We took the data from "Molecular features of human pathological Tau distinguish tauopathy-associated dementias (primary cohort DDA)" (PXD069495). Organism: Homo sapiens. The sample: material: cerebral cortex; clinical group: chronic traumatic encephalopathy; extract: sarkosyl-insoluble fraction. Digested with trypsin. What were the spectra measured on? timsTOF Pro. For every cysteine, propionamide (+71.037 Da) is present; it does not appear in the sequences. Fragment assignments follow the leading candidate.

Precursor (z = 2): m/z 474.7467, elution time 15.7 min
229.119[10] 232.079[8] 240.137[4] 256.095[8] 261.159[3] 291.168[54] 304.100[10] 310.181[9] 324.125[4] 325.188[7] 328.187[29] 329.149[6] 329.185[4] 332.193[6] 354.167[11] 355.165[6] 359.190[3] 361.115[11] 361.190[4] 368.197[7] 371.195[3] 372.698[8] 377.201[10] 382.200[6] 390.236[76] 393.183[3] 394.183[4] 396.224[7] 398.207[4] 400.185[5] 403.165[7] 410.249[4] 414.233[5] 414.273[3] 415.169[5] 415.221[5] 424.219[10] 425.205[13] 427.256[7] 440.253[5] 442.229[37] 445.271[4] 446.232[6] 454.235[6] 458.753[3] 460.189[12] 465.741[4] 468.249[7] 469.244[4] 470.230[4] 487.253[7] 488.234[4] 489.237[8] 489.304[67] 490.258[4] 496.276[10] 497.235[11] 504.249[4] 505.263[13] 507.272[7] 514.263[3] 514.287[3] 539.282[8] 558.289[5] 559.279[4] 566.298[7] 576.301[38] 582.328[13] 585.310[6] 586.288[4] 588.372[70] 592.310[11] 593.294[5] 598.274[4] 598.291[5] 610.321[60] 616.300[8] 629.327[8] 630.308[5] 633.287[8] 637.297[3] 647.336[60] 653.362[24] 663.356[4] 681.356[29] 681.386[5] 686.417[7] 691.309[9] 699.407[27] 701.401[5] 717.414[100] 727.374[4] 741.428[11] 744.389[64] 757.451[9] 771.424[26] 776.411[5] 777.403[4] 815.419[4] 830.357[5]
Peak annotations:
- 232.079: b2
- 291.168: y3
- 328.187: internal-EVV
- 361.115: b3
- 390.236: y4
- 403.165: internal-CEV
- 427.256: internal-EVVV
- 446.232: y8++
- 460.189: b4
- 465.741: precursor-H2O++
- 489.304: y5
- 588.372: y6
- 699.407: y7-H2O
- 717.414: y7
Matches:
  GCEVVVSGK (prob. 0.99)
Theoretical neutral mass: 947.4746 Da | Precursor error: +4.5 ppm | Intensity explained: 37% | Source protein: Small ribosomal subunit protein uS3 (RPS3, P23396) | Position in protein: 133-141 | Observed mass: 947.479 Da